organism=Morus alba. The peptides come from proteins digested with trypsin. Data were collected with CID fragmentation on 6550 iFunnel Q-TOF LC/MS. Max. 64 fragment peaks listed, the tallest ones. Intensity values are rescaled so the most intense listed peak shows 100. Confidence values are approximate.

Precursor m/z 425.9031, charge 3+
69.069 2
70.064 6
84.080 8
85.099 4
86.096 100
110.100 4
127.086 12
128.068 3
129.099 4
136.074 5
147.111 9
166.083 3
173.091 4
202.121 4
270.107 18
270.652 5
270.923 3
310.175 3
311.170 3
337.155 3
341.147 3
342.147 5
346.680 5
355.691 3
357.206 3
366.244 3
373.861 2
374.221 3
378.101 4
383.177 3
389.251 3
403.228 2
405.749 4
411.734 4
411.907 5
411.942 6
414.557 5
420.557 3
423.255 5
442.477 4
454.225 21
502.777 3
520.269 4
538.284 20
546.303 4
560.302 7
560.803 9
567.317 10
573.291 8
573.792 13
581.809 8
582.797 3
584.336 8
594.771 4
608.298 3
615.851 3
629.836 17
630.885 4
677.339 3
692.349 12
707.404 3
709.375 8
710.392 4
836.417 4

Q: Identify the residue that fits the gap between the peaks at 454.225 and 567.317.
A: The match is leucine or isoleucine (L/I): gap 113.092, residue mass 113.084.

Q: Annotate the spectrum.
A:
mz,ion
70.064,P immonium
84.080,K-NH3 immonium
86.096,L/I immonium
136.074,Y immonium
147.111,y1
270.107,int. PGD
310.175,y2
346.680,y5-NH3++
403.228,y6-NH3++
411.734,y6++
423.255,y3
454.225,b5
520.269,y4-H2O
538.284,y4
567.317,b6
573.291,y10-NH3++
581.809,y10++
692.349,y5-NH3
709.375,y5
836.417,b8-NH3

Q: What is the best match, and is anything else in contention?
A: IPGDALK(carb)DLYK - 90%